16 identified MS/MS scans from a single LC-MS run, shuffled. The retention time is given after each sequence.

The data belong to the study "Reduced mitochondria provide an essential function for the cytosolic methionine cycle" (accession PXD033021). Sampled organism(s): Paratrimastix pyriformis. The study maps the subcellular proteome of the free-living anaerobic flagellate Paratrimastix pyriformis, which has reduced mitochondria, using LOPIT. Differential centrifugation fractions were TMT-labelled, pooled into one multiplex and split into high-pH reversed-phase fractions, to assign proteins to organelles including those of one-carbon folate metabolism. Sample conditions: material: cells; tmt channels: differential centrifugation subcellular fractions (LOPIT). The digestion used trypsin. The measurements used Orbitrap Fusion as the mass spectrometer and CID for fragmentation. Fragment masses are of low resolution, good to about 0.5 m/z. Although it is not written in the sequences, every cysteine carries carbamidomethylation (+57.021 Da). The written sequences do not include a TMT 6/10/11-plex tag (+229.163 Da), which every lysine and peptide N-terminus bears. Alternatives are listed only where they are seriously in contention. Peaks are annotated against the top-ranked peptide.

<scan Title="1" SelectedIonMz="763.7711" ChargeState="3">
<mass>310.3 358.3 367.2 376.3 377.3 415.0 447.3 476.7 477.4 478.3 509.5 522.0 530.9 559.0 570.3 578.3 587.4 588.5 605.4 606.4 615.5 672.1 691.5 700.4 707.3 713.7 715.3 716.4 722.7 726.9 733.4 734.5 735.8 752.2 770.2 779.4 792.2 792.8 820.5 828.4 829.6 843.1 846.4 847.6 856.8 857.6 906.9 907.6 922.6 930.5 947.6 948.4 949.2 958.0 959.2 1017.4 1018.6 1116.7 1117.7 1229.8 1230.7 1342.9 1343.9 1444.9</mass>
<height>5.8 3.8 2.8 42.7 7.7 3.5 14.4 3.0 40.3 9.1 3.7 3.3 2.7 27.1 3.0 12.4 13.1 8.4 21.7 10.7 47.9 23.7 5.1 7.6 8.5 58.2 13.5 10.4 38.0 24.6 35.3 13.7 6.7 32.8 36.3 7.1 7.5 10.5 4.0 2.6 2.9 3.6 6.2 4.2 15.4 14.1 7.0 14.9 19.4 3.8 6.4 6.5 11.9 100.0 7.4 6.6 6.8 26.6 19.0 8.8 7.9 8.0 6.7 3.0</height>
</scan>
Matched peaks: 376.3 (y1+), 477.4 (y2+), 605.4 (y3+), 733.4 (y4+), 367.2 (y4++), 846.4 (y5+), 947.6 (y6+), 530.9 (y7++), 1017.4 (b7+), 1116.7 (b8+), 559.0 (b8++), 1229.8 (b9+), 615.5 (b9++), 1342.9 (b10+), 672.1 (b10++), 722.7 (b11++), 843.1 (b13++), 958.0 (b15++), 358.3 (y1-H2O+), 828.4 (y5-H2O+), 829.6 (y5-NH3+), 578.3 (y8-H2O++), 713.7 (b11-H2O++), 770.2 (b12-H2O++), 587.4 (y8++ or y3-H2O+), 377.3 (y1+ 13C), 478.3 (y2+ 13C), 606.4 (y3+ 13C), 734.5 (y4+ 13C), 847.6 (y5+ 13C), 1117.7 (b8+ 13C), 1230.7 (b9+ 13C), 1343.9 (b10+ 13C)
Possible identities:
1. SLLDDDEVILTLQQTK (confidence 0.99)
Recorded at 146.1 min

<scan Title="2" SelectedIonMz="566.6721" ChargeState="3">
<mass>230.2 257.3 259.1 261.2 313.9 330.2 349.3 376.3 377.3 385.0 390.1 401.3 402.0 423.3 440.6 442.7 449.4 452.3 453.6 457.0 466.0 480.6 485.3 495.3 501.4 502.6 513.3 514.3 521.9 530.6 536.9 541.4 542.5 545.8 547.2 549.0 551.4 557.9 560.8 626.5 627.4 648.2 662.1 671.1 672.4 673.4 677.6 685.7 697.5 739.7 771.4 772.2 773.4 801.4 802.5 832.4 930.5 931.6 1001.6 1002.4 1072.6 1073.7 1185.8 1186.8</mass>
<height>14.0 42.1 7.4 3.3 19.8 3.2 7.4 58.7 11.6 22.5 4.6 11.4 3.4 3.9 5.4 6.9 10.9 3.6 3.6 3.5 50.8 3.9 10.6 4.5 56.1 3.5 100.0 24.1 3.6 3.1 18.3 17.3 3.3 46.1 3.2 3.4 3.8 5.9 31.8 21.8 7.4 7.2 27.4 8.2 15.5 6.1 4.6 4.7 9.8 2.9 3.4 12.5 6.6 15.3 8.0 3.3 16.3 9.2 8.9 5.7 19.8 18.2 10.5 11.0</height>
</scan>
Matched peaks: 376.3 (y1+), 513.3 (y2+), 626.5 (y3+), 313.9 (y3++), 697.5 (y4+), 349.3 (y4++), 385.0 (y5++), 449.4 (y6++), 541.4 (b3+), 672.4 (b4+), 801.4 (b5+), 401.3 (b5++), 930.5 (b6+), 466.0 (b6++), 1001.6 (b7+), 501.4 (b7++), 1072.6 (b8+), 536.9 (b8++), 1185.8 (b9+), 662.1 (b10++), 495.3 (y2-H2O+), 257.3 (y2++ or y5+++), 560.8 (prec-H2O+++), 377.3 (y1+ 13C), 514.3 (y2+ 13C), 542.5 (b3+ 13C), 627.4 (y3+ 13C), 673.4 (b4+ 13C), 802.5 (b5+ 13C), 931.6 (b6+ 13C), 1002.4 (b7+ 13C)
Possible identities:
1. VLVMEEAALHK (confidence 0.99)
Recorded at 102.2 min

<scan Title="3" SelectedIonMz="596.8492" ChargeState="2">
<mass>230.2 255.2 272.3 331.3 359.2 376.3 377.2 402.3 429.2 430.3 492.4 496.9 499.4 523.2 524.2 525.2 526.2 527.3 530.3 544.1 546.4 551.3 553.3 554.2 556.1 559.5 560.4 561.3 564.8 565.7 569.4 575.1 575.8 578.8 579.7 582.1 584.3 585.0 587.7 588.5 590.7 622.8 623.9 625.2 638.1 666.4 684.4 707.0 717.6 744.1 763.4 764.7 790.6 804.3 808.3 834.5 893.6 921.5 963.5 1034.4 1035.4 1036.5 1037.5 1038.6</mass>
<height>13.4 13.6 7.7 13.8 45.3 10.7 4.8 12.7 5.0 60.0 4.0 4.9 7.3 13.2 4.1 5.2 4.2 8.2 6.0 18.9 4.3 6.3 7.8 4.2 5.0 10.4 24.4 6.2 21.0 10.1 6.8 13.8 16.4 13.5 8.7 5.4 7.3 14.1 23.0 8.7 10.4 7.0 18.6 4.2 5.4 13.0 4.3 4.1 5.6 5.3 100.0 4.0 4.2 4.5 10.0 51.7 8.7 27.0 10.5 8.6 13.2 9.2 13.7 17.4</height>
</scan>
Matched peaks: 272.3 (y2+), 569.4 (y5+), 666.4 (y6+), 763.4 (y7+), 834.5 (y8+), 359.2 (b1+), 430.3 (b2+), 527.3 (b3+), 921.5 (b7+), 551.3 (y5-H2O+), 331.3 (a1+), 402.3 (a2+), 499.4 (a3+), 587.7 (prec-H2O++)
Possible identities:
1. EAPPPSIPR (confidence 0.99)
Recorded at 62.2 min

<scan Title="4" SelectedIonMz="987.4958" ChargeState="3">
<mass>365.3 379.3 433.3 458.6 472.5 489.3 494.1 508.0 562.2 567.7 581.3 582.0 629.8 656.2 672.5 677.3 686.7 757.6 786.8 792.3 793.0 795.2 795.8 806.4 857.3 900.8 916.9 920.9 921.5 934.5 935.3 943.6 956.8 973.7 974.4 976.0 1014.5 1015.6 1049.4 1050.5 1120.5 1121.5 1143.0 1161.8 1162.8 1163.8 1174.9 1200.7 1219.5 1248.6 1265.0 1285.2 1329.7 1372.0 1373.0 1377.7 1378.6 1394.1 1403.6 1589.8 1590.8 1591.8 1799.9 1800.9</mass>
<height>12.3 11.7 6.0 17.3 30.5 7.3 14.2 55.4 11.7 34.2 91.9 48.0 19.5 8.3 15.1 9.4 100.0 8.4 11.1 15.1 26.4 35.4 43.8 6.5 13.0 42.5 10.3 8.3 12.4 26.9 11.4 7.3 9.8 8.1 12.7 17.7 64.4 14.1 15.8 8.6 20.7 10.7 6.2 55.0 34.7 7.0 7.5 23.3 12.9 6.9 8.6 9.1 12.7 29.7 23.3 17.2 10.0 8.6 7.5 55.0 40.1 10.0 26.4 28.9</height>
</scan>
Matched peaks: 433.3 (y3+), 562.2 (y4+), 677.3 (y5+), 806.4 (y6+), 934.5 (y7+), 1049.4 (y8+), 1120.5 (y9+), 1248.6 (y10+), 1377.7 (y11+), 1589.8 (y13+), 795.8 (y13++), 1799.9 (y15+), 900.8 (y15++), 974.4 (y16++), 757.6 (b3+), 379.3 (b3++), 943.6 (b4+), 472.5 (b4++), 508.0 (b5++), 1161.8 (b6+), 581.3 (b6++), 629.8 (b7++), 1372.0 (b8+), 686.7 (b8++), 857.3 (b11++), 956.8 (b13++), 1014.5 (b14++), 1143.0 (b16++), 1265.0 (b18++), 1329.7 (b19++), 1394.1 (b20++), 935.3 (y7+ 13C), 1050.5 (y8+ 13C), 1121.5 (y9+ 13C), 1162.8 (b6+ 13C), 1373.0 (b8+ 13C), 1378.6 (y11+ 13C), 1590.8 (y13+ 13C), 1800.9 (y15+ 13C)
Possible identities:
1. KGLWAFPLPDEQADQEDEEER (confidence 0.99)
Recorded at 123.4 min

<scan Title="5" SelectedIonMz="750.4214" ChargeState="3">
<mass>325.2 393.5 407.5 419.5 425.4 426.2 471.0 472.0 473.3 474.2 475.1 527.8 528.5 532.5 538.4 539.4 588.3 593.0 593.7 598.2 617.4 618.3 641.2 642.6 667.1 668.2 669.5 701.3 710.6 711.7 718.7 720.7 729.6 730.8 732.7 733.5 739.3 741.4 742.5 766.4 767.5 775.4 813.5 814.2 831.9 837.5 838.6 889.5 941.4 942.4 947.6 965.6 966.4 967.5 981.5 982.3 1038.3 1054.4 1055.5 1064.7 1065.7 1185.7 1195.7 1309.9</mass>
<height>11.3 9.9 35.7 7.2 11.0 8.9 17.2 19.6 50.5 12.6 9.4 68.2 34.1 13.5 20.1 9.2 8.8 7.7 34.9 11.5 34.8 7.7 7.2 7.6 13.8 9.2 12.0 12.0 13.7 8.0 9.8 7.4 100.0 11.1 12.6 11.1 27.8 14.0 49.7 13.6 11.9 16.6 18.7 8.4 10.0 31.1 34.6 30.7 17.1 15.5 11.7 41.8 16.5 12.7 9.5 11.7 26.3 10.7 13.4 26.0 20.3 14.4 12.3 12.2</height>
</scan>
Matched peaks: 425.4 (y3+), 538.4 (y4+), 766.4 (y6+), 837.5 (y7+), 419.5 (y7++), 965.6 (y8+), 1064.7 (y9+), 1195.7 (y10+), 982.3 (y17++), 617.4 (b4+), 813.5 (b6+), 407.5 (b6++), 941.4 (b7+), 527.8 (b8++), 1185.7 (b9+), 593.7 (b9++), 742.5 (b12++), 981.5 (b16++), 1038.3 (b17++), 947.6 (y8-H2O+), 539.4 (y4+ 13C), 618.3 (b4+ 13C), 966.4 (y8+ 13C), 1065.7 (y9+ 13C)
Possible identities:
1. GLGCPVQLMVQAVELHLR (confidence 0.99)
Recorded at 152.7 min

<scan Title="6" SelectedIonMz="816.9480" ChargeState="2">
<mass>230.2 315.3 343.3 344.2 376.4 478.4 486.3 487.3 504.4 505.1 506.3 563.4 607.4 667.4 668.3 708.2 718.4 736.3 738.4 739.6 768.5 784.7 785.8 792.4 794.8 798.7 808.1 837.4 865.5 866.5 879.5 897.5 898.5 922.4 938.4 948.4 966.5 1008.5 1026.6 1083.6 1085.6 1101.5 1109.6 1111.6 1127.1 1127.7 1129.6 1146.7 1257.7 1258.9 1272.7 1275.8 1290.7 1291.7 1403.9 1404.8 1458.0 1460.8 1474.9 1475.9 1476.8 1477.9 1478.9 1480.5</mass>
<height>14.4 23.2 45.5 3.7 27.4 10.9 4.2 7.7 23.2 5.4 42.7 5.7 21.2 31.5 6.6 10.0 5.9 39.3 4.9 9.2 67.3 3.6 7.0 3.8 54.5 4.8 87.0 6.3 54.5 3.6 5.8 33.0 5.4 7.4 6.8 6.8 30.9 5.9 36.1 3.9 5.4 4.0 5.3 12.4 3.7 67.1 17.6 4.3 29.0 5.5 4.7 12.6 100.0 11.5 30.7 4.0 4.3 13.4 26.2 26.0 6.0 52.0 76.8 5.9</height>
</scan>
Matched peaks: 376.4 (y1+), 504.4 (y2+), 667.4 (y3+), 768.5 (y4+), 897.5 (y5+), 1026.6 (y6+), 1127.7 (y7+), 1290.7 (y8+), 343.3 (b1+), 506.3 (b2+), 607.4 (b3+), 736.3 (b4+), 865.5 (b5+), 966.5 (b6+), 1129.6 (b7+), 1257.7 (b8+), 486.3 (y2-H2O+), 487.3 (y2-NH3+), 879.5 (y5-H2O+), 1008.5 (y6-H2O+), 1109.6 (y7-H2O+), 1272.7 (y8-H2O+), 718.4 (b4-H2O+), 948.4 (b6-H2O+), 1111.6 (b7-H2O+), 315.3 (a1+), 478.4 (a2+), 837.4 (a5+), 1101.5 (a7+), 808.1 (prec-H2O++), 668.3 (y3+ 13C), 866.5 (b5+ 13C), 898.5 (y5+ 13C), 1258.9 (b8+ 13C), 1291.7 (y8+ 13C)
Possible identities:
1. LYTEETYQK (confidence 0.99)
Recorded at 80.8 min

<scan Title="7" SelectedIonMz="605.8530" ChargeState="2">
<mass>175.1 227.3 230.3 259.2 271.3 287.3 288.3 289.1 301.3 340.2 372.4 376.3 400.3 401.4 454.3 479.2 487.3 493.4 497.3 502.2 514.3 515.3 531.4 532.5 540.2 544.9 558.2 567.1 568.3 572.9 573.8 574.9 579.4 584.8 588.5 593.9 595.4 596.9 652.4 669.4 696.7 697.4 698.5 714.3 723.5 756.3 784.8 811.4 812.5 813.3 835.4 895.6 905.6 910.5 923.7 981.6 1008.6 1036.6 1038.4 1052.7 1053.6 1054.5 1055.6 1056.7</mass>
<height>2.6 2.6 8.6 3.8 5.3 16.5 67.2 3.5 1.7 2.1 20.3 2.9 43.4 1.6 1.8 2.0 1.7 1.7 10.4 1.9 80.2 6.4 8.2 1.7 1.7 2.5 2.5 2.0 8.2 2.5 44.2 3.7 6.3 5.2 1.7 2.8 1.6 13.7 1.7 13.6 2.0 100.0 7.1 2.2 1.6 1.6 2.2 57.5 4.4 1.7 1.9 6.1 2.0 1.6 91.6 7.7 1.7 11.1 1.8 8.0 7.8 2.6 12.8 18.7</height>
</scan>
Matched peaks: 175.1 (y1+), 288.3 (y2+), 514.3 (y4+), 714.3 (y6+), 811.4 (y7+), 287.3 (b1+), 400.3 (b2+), 497.3 (b3+), 568.3 (b4+), 697.4 (b5+), 923.7 (b7+), 1036.6 (b8+), 271.3 (y2-NH3+), 479.2 (b3-H2O+), 905.6 (b7-H2O+), 259.2 (a1+), 372.4 (a2+), 669.4 (a5+), 895.6 (a7+), 596.9 (prec-H2O++), 401.4 (b2+ 13C), 515.3 (y4+ 13C), 698.5 (b5+ 13C), 812.5 (y7+ 13C)
Possible identities:
1. GLPAEPELR (confidence 0.99)
Recorded at 80.6 min

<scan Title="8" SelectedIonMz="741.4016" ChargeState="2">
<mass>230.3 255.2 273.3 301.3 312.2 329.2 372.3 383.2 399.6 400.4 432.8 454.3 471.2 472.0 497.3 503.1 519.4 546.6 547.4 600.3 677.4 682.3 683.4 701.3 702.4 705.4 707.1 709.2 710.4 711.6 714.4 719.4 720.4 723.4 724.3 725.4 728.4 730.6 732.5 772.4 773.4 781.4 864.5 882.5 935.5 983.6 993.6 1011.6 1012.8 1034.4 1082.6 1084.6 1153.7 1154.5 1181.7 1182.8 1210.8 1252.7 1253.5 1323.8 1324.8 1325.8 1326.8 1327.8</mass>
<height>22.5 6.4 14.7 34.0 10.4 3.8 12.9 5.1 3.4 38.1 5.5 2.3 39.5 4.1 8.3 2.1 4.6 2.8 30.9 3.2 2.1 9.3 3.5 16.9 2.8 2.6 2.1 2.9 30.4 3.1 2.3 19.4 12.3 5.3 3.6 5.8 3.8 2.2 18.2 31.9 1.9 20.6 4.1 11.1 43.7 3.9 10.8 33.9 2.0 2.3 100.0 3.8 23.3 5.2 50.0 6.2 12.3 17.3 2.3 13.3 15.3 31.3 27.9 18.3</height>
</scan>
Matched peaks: 329.2 (y3+), 471.2 (y5+), 600.3 (y6+), 701.3 (y7+), 772.4 (y8+), 935.5 (y9+), 1082.6 (y10+), 1181.7 (y11+), 301.3 (b1+), 547.4 (b3+), 710.4 (b4+), 781.4 (b5+), 882.5 (b6+), 1011.6 (b7+), 1153.7 (b9+), 1210.8 (b10+), 255.2 (y2-NH3+), 312.2 (y3-NH3+), 383.2 (y4-NH3+), 454.3 (y5-NH3+), 864.5 (b6-H2O+), 993.6 (b7-H2O+), 273.3 (a1+), 372.3 (a2+), 519.4 (a3+), 682.3 (a4+), 983.6 (a7+), 400.4 (b2+ or y4+), 732.5 (prec-H2O++), 472.0 (y5+ 13C), 702.4 (y7+ 13C), 773.4 (y8+ 13C), 1012.8 (b7+ 13C), 1154.5 (b9+ 13C), 1182.8 (y11+ 13C)
Possible identities:
1. AVFYATEAAGPR (confidence 0.99)
Recorded at 86.2 min

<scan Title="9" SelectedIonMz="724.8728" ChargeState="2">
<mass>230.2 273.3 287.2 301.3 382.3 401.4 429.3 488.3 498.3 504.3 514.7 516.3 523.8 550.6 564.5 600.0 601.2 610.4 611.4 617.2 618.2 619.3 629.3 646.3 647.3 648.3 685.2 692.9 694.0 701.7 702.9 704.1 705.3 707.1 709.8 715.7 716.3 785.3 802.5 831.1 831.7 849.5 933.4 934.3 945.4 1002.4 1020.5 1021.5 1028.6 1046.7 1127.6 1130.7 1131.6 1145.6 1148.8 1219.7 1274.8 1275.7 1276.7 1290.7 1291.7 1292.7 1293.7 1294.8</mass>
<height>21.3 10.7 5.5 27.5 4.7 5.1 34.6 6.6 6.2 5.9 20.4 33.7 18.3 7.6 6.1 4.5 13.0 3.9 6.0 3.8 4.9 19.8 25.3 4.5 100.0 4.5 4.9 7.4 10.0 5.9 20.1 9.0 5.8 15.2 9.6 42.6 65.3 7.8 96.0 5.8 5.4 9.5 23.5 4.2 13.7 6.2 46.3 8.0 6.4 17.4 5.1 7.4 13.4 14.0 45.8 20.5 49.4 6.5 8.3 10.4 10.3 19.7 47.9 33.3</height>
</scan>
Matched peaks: 504.3 (y4+), 618.2 (y5+), 802.5 (y7+), 933.4 (y8+), 1020.5 (y9+), 1148.8 (y10+), 301.3 (b1+), 429.3 (b2+), 516.3 (b3+), 647.3 (b4+), 831.7 (b6+), 945.4 (b7+), 1046.7 (b8+), 1145.6 (b9+), 1274.8 (b10+), 287.2 (y2-NH3+), 601.2 (y5-NH3+), 1002.4 (y9-H2O+), 1130.7 (y10-H2O+), 1131.6 (y10-NH3+), 498.3 (b3-H2O+), 629.3 (b4-H2O+), 1028.6 (b8-H2O+), 1127.6 (b9-H2O+), 273.3 (a1+), 401.4 (a2+), 488.3 (a3+), 619.3 (a4+), 716.3 (prec-H2O++), 648.3 (b4+ 13C), 934.3 (y8+ 13C), 1021.5 (y9+ 13C), 1275.7 (b10+ 13C)
Possible identities:
1. AQSMPSNTVER (confidence 0.99)
Recorded at 49.7 min

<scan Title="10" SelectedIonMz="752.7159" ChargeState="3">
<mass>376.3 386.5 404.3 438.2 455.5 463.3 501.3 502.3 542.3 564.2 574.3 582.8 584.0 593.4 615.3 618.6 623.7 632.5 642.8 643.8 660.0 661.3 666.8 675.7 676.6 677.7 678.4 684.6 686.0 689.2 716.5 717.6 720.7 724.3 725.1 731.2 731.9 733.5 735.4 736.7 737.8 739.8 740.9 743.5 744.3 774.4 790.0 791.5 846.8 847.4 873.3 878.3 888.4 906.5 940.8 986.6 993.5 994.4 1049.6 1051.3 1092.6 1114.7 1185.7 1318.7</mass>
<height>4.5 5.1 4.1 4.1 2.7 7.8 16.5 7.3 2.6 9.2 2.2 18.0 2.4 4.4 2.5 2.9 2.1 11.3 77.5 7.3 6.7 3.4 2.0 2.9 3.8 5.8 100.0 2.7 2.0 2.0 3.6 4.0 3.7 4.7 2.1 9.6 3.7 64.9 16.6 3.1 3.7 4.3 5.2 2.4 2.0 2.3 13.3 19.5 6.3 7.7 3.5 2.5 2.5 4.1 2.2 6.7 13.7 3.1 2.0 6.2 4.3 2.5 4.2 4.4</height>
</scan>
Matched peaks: 376.3 (y1+), 463.3 (y2+), 678.4 (y4+), 791.5 (y5+), 906.5 (y6+), 993.5 (y7+), 1092.6 (y8+), 1318.7 (y10+), 660.0 (y10++), 501.3 (b2+), 615.3 (b3+), 582.8 (b7++), 632.5 (b8++), 733.5 (b10++), 790.0 (b11++), 731.2 (y11-H2O++ or y11-NH3++), 502.3 (b2+ 13C), 994.4 (y7+ 13C)
Possible identities:
1. RDNYCPEVSDINTSK (confidence 0.99)
Recorded at 74.0 min

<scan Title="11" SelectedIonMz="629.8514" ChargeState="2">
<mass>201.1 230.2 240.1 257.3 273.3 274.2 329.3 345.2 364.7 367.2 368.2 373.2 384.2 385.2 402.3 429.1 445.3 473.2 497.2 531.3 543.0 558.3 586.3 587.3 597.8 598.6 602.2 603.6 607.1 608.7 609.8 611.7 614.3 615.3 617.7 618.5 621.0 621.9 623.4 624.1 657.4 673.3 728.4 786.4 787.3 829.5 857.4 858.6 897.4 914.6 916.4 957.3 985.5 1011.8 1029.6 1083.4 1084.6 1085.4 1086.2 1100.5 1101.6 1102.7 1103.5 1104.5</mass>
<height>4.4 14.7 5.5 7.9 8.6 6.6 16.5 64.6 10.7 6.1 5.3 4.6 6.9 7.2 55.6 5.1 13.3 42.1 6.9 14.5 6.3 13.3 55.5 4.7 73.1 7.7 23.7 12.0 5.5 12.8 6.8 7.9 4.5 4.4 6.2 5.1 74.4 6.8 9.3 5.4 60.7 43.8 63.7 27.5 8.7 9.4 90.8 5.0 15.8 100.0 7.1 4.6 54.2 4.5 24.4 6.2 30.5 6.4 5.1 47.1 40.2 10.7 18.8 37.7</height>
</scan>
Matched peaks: 274.2 (y2+), 402.3 (y3+), 531.3 (y4+), 602.2 (y5+), 673.3 (y6+), 786.4 (y7+), 914.6 (y8+), 345.2 (b1+), 473.2 (b2+), 586.3 (b3+), 657.4 (b4+), 728.4 (b5+), 857.4 (b6+), 985.5 (b7+), 1084.6 (b8+), 384.2 (y3-H2O+), 385.2 (y3-NH3+), 897.4 (y8-NH3+), 445.3 (a2+), 558.3 (a3+), 621.0 (prec-H2O++), 587.3 (b3+ 13C), 787.3 (y7+ 13C), 1085.4 (b8+ 13C)
Possible identities:
1. DQLAAEQVR (confidence 0.99)
Recorded at 56.1 min

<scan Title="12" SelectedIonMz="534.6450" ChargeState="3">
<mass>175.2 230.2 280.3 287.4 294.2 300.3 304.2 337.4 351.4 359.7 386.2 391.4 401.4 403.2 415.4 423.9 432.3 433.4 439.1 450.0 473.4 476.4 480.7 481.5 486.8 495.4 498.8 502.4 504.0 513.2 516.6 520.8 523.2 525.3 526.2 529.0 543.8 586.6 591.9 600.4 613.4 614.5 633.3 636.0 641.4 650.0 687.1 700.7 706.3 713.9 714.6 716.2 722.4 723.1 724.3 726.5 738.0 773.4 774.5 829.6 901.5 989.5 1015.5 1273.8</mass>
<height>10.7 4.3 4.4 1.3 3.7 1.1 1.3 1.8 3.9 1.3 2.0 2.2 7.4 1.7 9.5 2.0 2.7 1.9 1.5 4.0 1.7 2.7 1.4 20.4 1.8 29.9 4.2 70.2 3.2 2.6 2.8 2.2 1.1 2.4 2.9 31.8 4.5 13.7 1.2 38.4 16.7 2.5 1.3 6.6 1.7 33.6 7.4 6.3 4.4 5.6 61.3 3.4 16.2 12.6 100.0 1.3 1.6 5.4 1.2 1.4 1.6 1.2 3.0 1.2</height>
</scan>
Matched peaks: 175.2 (y1+), 516.6 (y4+), 613.4 (y5+), 773.4 (y6+), 901.5 (y7+), 1015.5 (y8+), 294.2 (b1++), 351.4 (b2++), 415.4 (b3++), 495.4 (b4++), 543.8 (b5++), 600.4 (b6++), 650.0 (b7++), 714.6 (b8++), 529.0 (prec-H2O+++), 614.5 (y5+ 13C), 774.5 (y6+ 13C)
Possible identities:
1. KNQCPIVER (confidence 0.99)
Recorded at 47.2 min

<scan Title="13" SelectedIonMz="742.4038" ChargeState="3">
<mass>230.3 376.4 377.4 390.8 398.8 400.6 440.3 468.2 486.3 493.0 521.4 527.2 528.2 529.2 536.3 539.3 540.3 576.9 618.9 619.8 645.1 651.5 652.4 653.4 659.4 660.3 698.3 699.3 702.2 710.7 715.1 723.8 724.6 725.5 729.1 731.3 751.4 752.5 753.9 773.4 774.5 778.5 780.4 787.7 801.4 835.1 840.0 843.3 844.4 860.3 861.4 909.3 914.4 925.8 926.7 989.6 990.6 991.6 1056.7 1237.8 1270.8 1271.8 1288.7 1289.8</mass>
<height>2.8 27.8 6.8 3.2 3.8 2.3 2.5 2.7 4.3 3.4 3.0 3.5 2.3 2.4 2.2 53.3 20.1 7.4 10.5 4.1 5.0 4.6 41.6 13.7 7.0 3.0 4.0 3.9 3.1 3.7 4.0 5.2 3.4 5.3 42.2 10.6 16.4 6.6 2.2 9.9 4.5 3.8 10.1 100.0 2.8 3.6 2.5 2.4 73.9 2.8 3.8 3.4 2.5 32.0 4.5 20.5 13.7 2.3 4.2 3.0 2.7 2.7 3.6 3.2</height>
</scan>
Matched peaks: 539.3 (y2+), 652.4 (y3+), 751.4 (y4+), 618.9 (y8++), 773.4 (b5+), 989.6 (b7+), 1288.7 (b10+), 787.7 (b12++), 844.4 (b13++), 925.8 (b14++), 486.3 (b7-H2O++), 729.1 (b11-H2O++), 376.4 (y1+ or y4++), 540.3 (y2+ 13C), 653.4 (y3+ 13C), 752.5 (y4+ 13C), 774.5 (b5+ 13C), 990.6 (b7+ 13C), 1289.8 (b10+ 13C)
Possible identities:
1. ALDMLSEPDSWVLYK (confidence 0.99)
Recorded at 155.0 min

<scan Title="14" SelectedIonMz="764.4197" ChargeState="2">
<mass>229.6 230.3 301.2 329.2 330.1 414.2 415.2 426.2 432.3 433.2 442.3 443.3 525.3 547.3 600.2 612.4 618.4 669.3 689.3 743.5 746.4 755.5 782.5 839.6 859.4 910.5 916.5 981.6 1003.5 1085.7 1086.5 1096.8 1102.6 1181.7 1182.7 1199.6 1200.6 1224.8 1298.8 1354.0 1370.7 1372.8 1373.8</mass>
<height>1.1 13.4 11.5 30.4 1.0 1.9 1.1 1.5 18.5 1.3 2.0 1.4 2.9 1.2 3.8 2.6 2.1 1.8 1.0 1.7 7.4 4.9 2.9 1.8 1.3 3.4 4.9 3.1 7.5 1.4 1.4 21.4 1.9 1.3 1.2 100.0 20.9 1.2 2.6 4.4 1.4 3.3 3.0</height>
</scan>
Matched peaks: 432.3 (y3+), 547.3 (y4+), 618.4 (y5+), 746.4 (y7+), 916.5 (y9+), 1003.5 (y10+), 1199.6 (y12+), 329.2 (b1+), 525.3 (b3+), 612.4 (b4+), 782.5 (b6+), 839.6 (b7+), 910.5 (b8+), 981.6 (b9+), 1096.8 (b10+), 1181.7 (y12-H2O+), 301.2 (a1+), 755.5 (prec-H2O++), 433.2 (y3+ 13C), 1182.7 (y12-H2O+ 13C), 1200.6 (y12+ 13C)
Possible identities:
1. VPVSGLGAADQER (confidence 0.99)
Recorded at 80.8 min

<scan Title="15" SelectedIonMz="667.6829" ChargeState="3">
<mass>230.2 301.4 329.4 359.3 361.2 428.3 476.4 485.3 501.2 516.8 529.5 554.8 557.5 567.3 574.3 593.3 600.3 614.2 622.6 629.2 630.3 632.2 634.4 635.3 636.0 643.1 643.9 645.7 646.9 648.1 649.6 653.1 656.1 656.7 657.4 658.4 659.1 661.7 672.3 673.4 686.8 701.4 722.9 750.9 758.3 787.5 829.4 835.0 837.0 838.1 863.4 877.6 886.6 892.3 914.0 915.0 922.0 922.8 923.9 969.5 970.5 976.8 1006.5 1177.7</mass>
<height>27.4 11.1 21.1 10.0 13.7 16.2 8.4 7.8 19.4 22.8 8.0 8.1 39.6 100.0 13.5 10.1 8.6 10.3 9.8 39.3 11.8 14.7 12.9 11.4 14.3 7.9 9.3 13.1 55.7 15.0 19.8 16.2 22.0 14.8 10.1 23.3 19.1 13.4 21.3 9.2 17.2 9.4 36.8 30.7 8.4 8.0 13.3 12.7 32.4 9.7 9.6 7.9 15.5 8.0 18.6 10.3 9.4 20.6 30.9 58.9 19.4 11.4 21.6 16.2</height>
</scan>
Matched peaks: 501.2 (y5+), 629.2 (y7+), 758.3 (y8+), 969.5 (y10+), 485.3 (y10++), 722.9 (y14++), 787.5 (y15++), 837.0 (y16++), 329.4 (b1+), 428.3 (b2+), 557.5 (b3+), 672.3 (b4+), 516.8 (b7++), 622.6 (b9++), 686.8 (b10++), 750.9 (b12++), 835.0 (b14++), 863.4 (b15++), 914.0 (b16++), 661.7 (prec-H2O+++), 630.3 (y7+ 13C), 673.4 (b4+ 13C), 970.5 (y10+ 13C)
Possible identities:
1. VVEDGFRPNEGAPAGTR (confidence 0.99)
Recorded at 67.6 min

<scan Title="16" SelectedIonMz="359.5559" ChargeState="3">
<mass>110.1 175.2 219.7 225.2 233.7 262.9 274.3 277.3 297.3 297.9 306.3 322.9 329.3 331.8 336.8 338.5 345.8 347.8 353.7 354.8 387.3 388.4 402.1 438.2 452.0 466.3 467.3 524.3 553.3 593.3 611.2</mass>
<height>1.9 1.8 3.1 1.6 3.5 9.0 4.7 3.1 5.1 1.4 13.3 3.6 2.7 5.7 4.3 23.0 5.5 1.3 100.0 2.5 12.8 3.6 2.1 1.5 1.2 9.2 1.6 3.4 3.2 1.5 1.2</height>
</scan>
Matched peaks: 466.3 (y4+), 233.7 (y4++), 306.3 (b4++), 353.7 (prec-H2O+++), 467.3 (y4+ 13C)
Possible identities:
1. RPAGPPPR (confidence 0.99)
Recorded at 29.4 min